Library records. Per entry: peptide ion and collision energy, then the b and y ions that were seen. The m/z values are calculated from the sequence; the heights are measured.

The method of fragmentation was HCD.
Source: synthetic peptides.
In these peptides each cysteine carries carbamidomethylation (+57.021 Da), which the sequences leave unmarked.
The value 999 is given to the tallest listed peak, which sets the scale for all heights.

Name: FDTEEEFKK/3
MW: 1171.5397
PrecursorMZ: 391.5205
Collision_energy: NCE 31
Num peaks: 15
147.113 999 y(1)
211.642 109 y(3) 2+
263.103 367 b(2)
275.208 268 y(2)
364.150 89 b(3)
405.206 186 y(6) 2+
422.276 271 y(3)
455.729 784 y(7) 2+
493.193 35 b(4)
513.243 710 y(8) 2+
551.319 244 y(4)
622.235 40 b(5)
680.361 710 y(5)
809.404 541 y(6)
910.452 9 y(7)

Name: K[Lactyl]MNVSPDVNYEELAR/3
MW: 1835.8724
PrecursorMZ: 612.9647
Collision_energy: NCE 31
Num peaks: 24
175.119 480 y(1)
246.156 193 y(2)
316.657 23 b(5) 2+
332.164 842 b(2)
359.240 400 y(3)
390.698 19 y(6) 2+
422.697 34 b(7) 2+
446.207 418 b(3)
472.231 58 b(8) 2+
488.283 759 y(4)
545.275 690 b(4)
603.293 54 y(10) 2+
610.784 53 b(10) 2+
617.325 999 y(5)
632.307 620 b(5)
780.389 926 y(6)
844.387 559 b(7)
894.432 786 y(7)
943.455 101 b(8)
993.500 97 y(8)
1057.498 85 b(9)
1108.527 140 y(9)
1205.580 78 y(10)
1220.562 14 b(10)

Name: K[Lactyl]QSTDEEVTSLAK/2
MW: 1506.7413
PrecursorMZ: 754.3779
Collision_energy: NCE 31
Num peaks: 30
147.113 119 y(1)
218.150 999 y(2)
329.182 663 b(2)
331.234 61 y(3)
374.216 2 y(7) 2+
381.169 45 b(6) 2+
416.214 190 b(3)
418.266 156 y(4)
445.691 6 b(7) 2+
495.225 23 b(8) 2+
517.262 21 b(4)
519.314 207 y(5)
545.749 16 b(9) 2+
546.775 3 y(10) 2+
590.291 1 y(11) 2+
618.382 81 y(6)
632.289 32 b(5)
645.807 46 b(11) 2+
654.320 13 y(12) 2+
681.325 6 b(12) 2+
747.425 66 y(7)
761.331 14 b(6)
876.467 91 y(8)
890.374 29 b(7)
989.442 12 b(8)
991.494 59 y(9)
1090.490 2 b(9)
1092.542 45 y(10)
1179.574 77 y(11)
1290.606 7 b(11)

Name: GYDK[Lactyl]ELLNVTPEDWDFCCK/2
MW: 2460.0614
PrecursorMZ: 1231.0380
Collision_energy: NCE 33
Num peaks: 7
147.113 633 y(1)
336.119 504 b(3)
536.235 480 b(4)
665.278 999 b(5)
778.362 799 b(6)
891.446 573 b(7)
1570.630 688 y(12)

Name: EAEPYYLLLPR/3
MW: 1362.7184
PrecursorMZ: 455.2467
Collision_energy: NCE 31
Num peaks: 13
175.119 218 y(1)
193.132 95 y(3) 2+
201.087 182 b(2)
249.674 31 y(4) 2+
272.172 288 y(2)
330.130 38 b(3)
385.256 362 y(3)
498.340 999 y(4)
517.805 174 y(8) 2+
590.246 102 b(5)
611.424 421 y(5)
753.309 186 b(6)
774.487 114 y(6)

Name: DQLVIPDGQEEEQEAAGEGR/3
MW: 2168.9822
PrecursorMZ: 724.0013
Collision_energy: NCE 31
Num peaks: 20
175.119 999 y(1)
181.095 125 y(3) 2+
232.140 330 y(2)
244.093 688 b(2)
280.643 41 y(6) 2+
357.177 677 b(3)
361.183 119 y(3)
418.204 398 y(4)
456.245 347 b(4)
489.242 300 y(5)
560.279 391 y(6)
569.329 151 b(5)
689.321 173 y(7)
781.409 118 b(7)
817.380 324 y(8)
907.414 84 y(17) 2+
946.422 84 y(9)
1075.465 304 y(10)
1389.588 30 y(13)
1504.615 14 y(14)

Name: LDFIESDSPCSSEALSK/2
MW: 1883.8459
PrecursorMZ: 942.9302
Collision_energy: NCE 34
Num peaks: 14
147.113 222 y(1)
229.118 658 b(2)
234.145 351 y(2)
347.229 158 y(3)
376.187 999 b(3)
418.266 214 y(4)
634.341 178 y(6)
721.373 213 y(7)
881.403 140 y(8)
978.456 977 y(9)
1065.488 571 y(10)
1180.515 217 y(11)
1267.547 577 y(12)
1396.590 425 y(13)

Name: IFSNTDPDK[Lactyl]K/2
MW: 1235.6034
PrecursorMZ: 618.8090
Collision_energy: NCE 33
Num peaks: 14
147.113 77 y(1)
261.160 252 b(2)
347.229 459 y(2)
348.192 31 b(3)
462.256 45 y(3)
559.309 999 y(4)
562.267 13 y(9) 2+
563.282 13 b(5)
674.336 164 y(5)
678.309 13 b(6)
775.383 147 y(6)
889.426 141 y(7)
976.458 756 y(8)
1123.527 199 y(9)